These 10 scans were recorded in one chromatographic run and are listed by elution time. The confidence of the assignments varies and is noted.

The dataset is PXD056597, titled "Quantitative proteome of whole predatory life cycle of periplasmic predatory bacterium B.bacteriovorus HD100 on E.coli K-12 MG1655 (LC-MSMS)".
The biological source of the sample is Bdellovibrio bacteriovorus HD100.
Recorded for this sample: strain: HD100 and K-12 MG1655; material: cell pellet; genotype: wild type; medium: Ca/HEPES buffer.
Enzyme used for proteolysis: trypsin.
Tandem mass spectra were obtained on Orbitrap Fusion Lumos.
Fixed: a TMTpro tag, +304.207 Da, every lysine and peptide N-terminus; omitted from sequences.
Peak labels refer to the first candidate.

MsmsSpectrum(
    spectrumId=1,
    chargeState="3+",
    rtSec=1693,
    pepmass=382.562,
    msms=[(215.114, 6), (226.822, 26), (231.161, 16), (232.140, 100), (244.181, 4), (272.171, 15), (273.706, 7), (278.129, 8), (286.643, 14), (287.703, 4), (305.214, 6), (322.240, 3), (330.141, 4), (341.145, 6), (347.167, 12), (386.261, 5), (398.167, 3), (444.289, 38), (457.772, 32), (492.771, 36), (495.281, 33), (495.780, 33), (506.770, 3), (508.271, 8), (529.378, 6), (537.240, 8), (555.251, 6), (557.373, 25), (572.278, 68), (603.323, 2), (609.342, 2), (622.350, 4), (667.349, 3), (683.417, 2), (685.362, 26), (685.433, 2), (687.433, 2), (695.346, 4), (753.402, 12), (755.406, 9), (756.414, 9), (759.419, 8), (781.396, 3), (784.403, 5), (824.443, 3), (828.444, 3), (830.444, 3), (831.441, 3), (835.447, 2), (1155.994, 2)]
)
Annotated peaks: y2+ +GR at 232.140, y3+ +D at 347.167, y5+ +PQ at 572.278, y5++ at 286.643, y6+ +L at 685.362, b1++ +R at 231.161, b2++ +L at 287.703, b5++ +PQD at 457.772, y2-NH3+ at 215.114, y3-NH3+ at 330.141, y5-NH3+ at 555.251, y5-NH3++ at 278.129, y6-H2O+ at 667.349, b2-NH3+ at 557.373, internal PQD at 341.145, internal PQDG at 398.167, tag ion at 305.214
Top hit: RLPQDGR (prob. 0.80); else RIPQDGR (prob. 0.10)
Mass alone cannot separate the I and L versions.

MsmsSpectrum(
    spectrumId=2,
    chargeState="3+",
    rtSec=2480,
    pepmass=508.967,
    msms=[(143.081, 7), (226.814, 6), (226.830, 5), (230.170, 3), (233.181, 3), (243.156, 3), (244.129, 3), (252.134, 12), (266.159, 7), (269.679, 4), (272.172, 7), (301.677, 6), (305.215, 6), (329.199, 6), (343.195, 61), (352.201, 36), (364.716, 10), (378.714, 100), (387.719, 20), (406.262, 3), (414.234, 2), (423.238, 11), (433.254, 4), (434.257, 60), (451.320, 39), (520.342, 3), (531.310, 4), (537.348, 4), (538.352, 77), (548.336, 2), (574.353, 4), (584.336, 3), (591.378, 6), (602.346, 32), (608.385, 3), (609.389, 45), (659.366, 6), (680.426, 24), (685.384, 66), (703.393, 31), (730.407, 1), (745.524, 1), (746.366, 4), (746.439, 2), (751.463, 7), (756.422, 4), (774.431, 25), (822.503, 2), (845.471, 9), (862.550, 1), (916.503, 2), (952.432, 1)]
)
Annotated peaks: y1+ +K at 451.320, y2+ +S at 538.352, y2++ at 269.679, y3+ +A at 609.389, y4+ +A at 680.426, y5+ +A at 751.463, y6+ +A at 822.503, b1+ +E at 434.257, b2+ +P at 531.310, b3+ +A at 602.346, b4+ +T at 703.393, b5+ +A at 774.431, b6+ +A at 845.471, b7+ +A at 916.503, y2-H2O+ at 520.342, y3-H2O+ at 591.378, b3-H2O+ at 584.336, b4-H2O+ at 685.384, b5-H2O+ at 756.422, a1+ at 406.262, a3+ at 574.353, a5+ at 746.439, internal AA at 143.081, internal ATA at 244.129, tag ion at 305.215
Top hit: EPATAAAASK (prob. 0.99)
Intensity explained: 59%
Protein's organism: Bdellovibrio bacteriovorus

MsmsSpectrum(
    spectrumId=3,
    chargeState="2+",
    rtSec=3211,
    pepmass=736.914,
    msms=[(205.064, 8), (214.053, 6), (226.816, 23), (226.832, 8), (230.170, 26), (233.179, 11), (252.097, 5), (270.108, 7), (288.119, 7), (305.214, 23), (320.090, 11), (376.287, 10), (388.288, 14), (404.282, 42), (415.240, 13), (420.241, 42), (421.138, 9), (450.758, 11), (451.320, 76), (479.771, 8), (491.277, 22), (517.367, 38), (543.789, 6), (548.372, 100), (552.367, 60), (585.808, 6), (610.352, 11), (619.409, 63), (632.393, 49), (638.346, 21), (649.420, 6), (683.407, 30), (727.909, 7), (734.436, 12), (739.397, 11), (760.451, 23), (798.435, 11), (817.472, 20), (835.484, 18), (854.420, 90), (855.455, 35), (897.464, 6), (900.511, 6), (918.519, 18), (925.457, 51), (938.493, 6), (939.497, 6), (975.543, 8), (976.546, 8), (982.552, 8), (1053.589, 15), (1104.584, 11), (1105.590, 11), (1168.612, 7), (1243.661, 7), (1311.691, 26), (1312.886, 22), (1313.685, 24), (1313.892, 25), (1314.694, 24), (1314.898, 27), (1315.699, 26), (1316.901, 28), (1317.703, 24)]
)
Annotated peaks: y1+ +K at 451.320, y2+ +P at 548.372, y3+ +A at 619.409, y4+ +D at 734.436, y5+ +T at 835.484, y6+ +F at 982.552, y7+ +A at 1053.589, b1+ +D at 420.241, b2+ +A at 491.277, b3+ +F at 638.346, b4+ +T at 739.397, b5+ +D at 854.420, b6+ +A at 925.457, y5-H2O+ at 817.472, a3+ at 610.352, a6+ at 897.464, precursor-H2O++ at 727.909, internal TDA-H2O at 270.108, internal TDA at 288.119, tag ion at 305.214
Top hit: DAFTDAPK (prob. 0.99)
Intensity explained: 44%
Protein's organism: Bdellovibrio bacteriovorus
Likely also present: VIDQGTGETM[Oxidation]GDMTK/3 at m/z 736.38, with b2+ at 517.367, y2+ at 552.367, b3+ at 632.393, y3+ at 683.407, b4+ at 760.451, y4+ at 798.435, y5+ at 855.455, b6+ at 918.519, b7+ at 975.543, b8+ at 1104.584

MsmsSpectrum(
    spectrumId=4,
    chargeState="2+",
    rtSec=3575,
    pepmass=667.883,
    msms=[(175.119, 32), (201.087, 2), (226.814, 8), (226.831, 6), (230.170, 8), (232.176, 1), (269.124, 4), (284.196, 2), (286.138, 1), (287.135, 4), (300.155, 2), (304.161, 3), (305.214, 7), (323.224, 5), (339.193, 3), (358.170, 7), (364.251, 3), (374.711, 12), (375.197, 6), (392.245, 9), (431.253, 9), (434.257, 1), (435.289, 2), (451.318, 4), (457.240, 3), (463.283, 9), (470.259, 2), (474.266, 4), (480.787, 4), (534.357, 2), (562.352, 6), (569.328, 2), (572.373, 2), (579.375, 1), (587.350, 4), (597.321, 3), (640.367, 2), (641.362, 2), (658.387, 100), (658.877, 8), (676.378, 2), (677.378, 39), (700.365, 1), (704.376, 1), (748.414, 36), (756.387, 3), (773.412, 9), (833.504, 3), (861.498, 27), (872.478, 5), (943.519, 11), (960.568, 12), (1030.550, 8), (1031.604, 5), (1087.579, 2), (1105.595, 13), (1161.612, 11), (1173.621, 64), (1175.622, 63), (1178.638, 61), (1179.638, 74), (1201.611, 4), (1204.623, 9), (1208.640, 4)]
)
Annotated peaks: y1+ +R at 175.119, y2+ +E at 304.161, y3+ +A at 375.197, y4+ +V at 474.266, y5+ +L at 587.350, y6+ +A at 658.387, y7+ +D at 773.412, y8+ +V at 872.478, y9+ +A at 943.519, b1+ +S at 392.245, b2+ +A at 463.283, b3+ +V at 562.352, b4+ +D at 677.378, b5+ +A at 748.414, b6+ +L at 861.498, b7+ +V at 960.568, b8+ +A at 1031.604, y2-NH3+ at 287.135, y3-NH3+ at 358.170, y4-NH3+ at 457.240, y6-NH3+ at 641.362, y7-NH3+ at 756.387, a1+ at 364.251, a2+ at 435.289, a3+ at 534.357, a6+ at 833.504, precursor-H2O++ at 658.877, internal AE at 201.087, internal ALV at 284.196, internal AVD at 286.138, internal DAL at 300.155, tag ion at 305.214
Top hit: SAVDALVAER (prob. 0.99)
Intensity explained: 48%
Protein's organism: Bdellovibrio bacteriovorus

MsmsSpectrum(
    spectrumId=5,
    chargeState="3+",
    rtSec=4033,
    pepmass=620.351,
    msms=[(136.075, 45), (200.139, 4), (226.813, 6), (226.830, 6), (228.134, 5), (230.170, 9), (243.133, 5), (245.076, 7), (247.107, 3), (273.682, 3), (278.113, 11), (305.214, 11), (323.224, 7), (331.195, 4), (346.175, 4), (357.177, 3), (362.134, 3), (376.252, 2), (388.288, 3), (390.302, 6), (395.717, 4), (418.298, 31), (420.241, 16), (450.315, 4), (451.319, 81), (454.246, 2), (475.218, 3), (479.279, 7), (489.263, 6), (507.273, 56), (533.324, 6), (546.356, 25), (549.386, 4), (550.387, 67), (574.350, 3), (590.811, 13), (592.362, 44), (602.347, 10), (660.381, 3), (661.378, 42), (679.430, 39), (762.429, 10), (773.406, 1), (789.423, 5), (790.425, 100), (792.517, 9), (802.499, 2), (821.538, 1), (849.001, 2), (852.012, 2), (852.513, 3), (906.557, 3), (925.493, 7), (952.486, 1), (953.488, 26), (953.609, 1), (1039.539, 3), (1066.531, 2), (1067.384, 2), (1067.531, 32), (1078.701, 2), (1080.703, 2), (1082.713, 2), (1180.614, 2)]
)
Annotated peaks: y1+ +K at 451.319, y2+ +V at 550.387, y3+ +E at 679.430, y4+ +L at 792.517, y5+ +N at 906.557, b1+ +L at 418.298, b2+ +Q at 546.356, b3+ +D at 661.378, b4+ +E at 790.425, b5+ +Y at 953.488, b6+ +N at 1067.531, b7+ +L at 1180.614, b4-NH3+ at 773.406, a1+ at 390.302, a4+ at 762.429, a5+ at 925.493, a6+ at 1039.539, internal NL-CO at 200.139, internal NL at 228.134, internal LE at 243.133, internal DE at 245.076, internal YN at 278.113, internal NLE at 357.177, imm Y at 136.075, tag ion at 305.214
Top hit: LQDEYNLEVK (prob. 0.99)
Intensity explained: 69%
Protein's organism: Bdellovibrio bacteriovorus

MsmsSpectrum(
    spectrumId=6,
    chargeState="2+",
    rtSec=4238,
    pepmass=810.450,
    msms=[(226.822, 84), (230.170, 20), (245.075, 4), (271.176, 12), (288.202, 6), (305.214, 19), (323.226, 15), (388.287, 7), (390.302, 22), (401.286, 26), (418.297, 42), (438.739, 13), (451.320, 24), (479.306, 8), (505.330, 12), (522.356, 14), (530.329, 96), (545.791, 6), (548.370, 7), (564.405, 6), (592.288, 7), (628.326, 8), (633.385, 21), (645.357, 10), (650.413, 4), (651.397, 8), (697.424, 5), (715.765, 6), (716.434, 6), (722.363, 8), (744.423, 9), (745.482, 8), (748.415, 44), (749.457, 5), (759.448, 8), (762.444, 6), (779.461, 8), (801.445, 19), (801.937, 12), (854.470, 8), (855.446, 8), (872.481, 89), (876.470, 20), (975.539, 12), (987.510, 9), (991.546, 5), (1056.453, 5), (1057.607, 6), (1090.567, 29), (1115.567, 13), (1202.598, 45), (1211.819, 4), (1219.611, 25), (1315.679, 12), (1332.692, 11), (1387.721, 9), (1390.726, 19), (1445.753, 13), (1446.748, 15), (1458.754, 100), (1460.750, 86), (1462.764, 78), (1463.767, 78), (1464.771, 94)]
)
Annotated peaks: y2+ +LR at 288.202, y3+ +I at 401.286, y4+ +E at 530.329, y5+ +D at 645.357, y6+ +V at 744.423, y7+ +Q at 872.481, y8+ +D at 987.510, y9+ +Q at 1115.567, y10+ +S at 1202.598, b1+ +L at 418.297, b2+ +S at 505.330, b3+ +Q at 633.385, b4+ +D at 748.415, b5+ +Q at 876.470, b6+ +V at 975.539, b7+ +D at 1090.567, b8+ +E at 1219.611, b9+ +I at 1332.692, y2-NH3+ at 271.176, y5-NH3+ at 628.326, y7-H2O+ at 854.470, y7-NH3+ at 855.446, b9-NH3+ at 1315.679, a1+ at 390.302, precursor-H2O++ at 801.445, precursor-NH3++ at 801.937, internal DE at 245.075, tag ion at 305.214
Top hit: LSQDQVDEILR (prob. 0.99)
Intensity explained: 45%
Protein's organism: Bdellovibrio bacteriovorus

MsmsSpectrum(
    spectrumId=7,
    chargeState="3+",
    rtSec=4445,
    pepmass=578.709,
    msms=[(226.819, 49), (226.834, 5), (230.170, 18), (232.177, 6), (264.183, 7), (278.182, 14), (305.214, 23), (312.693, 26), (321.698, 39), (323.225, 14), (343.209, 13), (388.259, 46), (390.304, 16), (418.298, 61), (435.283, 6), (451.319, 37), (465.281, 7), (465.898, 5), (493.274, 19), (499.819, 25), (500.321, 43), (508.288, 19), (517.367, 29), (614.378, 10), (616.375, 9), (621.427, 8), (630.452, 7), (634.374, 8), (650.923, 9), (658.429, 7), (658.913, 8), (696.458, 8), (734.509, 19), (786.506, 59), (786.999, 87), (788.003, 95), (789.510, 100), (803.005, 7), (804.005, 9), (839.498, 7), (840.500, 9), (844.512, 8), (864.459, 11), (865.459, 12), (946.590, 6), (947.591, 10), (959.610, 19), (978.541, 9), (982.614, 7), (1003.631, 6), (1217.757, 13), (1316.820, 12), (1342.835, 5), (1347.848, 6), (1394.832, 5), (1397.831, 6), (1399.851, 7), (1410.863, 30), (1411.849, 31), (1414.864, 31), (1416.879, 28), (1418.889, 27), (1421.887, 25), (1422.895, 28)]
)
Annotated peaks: y3+ +PAR at 343.209, y4++ +K at 388.259, y6+ +LD at 1003.631, y8+ +TL at 1217.757, y9+ +V at 1316.820, y9++ at 658.913, b1+ +I at 418.298, b2+ +V at 517.367, b6+ at 959.610, b7++ +K at 696.458, a1+ at 390.304, tag ion at 305.214
Top hit: IVTLLDKPAR (prob. 0.95)
Intensity explained: 19%
Protein's organism: Bdellovibrio bacteriovorus

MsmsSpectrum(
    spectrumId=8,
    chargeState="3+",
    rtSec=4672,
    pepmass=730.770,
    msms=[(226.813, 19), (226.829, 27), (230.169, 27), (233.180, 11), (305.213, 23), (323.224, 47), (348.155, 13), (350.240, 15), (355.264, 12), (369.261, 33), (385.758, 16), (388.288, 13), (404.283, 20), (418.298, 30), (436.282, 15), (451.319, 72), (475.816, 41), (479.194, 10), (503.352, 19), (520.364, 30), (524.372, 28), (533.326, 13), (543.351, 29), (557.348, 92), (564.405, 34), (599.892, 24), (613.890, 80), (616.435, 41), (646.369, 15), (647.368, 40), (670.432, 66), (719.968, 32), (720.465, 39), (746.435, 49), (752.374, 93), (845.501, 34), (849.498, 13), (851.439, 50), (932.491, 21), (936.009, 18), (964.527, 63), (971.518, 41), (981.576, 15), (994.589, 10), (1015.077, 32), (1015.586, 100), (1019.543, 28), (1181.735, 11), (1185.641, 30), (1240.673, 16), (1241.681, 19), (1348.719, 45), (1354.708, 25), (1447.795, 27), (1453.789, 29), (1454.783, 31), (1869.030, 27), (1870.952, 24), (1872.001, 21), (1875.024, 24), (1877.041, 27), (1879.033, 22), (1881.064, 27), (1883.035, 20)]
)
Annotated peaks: y6+ at 752.374, y7+ +V at 851.439, y8+ +I at 964.527, y10+ +YI at 1240.673, y11+ +N at 1354.708, y12+ +V at 1453.789, b1++ +K at 369.261, b3++ +VN at 475.816, b4++ +Y at 557.348, b5++ +I at 613.890, b6++ +I at 670.432, b7++ +V at 719.968, internal PSY at 348.155, internal PSYM at 479.194, tag ion at 305.213, b7++ isotope at 720.465, y10+ isotope at 1241.681, y12+ isotope at 1454.783
Top hit: KVNYIIVPSYMVR (prob. 0.99)
Intensity explained: 37%
Protein's organism: Bdellovibrio bacteriovorus

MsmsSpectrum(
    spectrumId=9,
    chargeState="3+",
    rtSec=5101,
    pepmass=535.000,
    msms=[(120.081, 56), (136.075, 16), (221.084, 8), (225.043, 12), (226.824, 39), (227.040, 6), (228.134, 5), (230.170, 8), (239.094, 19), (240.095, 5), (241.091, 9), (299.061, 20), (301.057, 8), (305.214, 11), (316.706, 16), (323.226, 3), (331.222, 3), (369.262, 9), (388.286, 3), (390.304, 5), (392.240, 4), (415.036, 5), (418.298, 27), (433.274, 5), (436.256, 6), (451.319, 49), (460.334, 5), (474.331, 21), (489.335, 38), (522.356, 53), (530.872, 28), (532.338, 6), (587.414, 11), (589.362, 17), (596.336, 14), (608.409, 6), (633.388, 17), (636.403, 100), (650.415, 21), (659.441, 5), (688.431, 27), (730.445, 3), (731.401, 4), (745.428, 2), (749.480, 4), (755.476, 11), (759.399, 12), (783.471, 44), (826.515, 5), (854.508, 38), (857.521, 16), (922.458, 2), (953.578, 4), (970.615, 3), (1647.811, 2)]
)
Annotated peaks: y1+ +K at 451.319, y2+ +A at 522.356, y3+ +Q at 650.415, y4+ +V at 749.480, b1+ +L at 418.298, b2+ +A at 489.335, b3+ +F at 636.403, b4+ +F at 783.471, b5+ +A at 854.508, b6+ +V at 953.578, y3-NH3+ at 633.388, a1+ at 390.304, a3+ at 608.409, a4+ at 755.476, a5+ at 826.515, internal VQ at 228.134, imm F at 120.081, tag ion at 305.214
Top hit: LAFFAVQAK (prob. 0.99)
Intensity explained: 56%
Protein's organism: Bdellovibrio bacteriovorus

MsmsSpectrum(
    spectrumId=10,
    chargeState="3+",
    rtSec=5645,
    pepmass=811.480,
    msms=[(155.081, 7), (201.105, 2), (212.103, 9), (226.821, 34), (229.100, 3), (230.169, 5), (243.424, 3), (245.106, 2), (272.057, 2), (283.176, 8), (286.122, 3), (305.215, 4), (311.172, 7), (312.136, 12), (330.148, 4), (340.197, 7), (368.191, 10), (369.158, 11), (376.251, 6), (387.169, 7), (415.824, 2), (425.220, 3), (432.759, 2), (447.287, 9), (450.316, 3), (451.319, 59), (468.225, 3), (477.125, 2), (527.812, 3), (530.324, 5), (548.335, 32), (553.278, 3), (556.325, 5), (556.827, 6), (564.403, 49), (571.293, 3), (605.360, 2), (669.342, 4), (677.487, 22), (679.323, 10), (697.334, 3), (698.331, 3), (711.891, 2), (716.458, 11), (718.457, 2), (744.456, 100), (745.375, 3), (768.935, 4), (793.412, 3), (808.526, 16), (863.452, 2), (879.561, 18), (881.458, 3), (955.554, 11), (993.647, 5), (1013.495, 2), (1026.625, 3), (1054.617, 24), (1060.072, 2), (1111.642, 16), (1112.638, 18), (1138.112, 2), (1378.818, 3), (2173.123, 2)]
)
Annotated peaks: y1+ +K at 451.319, y2+ +L at 564.403, y3+ +L at 677.487, y4+ +M at 808.526, y5+ +A at 879.561, y10+ at 1378.818, b1+ +A at 376.251, b2+ +A at 447.287, b3+ +T at 548.335, b5+ +PV at 744.456, b8+ +PGG at 955.554, b9+ +V at 1054.617, b10+ +G at 1111.642, b3-H2O+ at 530.324, a5+ at 716.458, a9+ at 1026.625, internal PG at 155.081, internal PM-CO at 201.105, internal PGG at 212.103, internal PM at 229.100, internal GPM at 286.122, internal VPGG at 311.172, internal PMT-H2O at 312.136, internal PMT at 330.148, internal PGGVG at 368.191, internal GPMT at 387.169, tag ion at 305.215, b10+ isotope at 1112.638
Top hit: AATPVPGGVGPMTIAMLLK (prob. 0.99)
Intensity explained: 74%
Protein's organism: Bdellovibrio bacteriovorus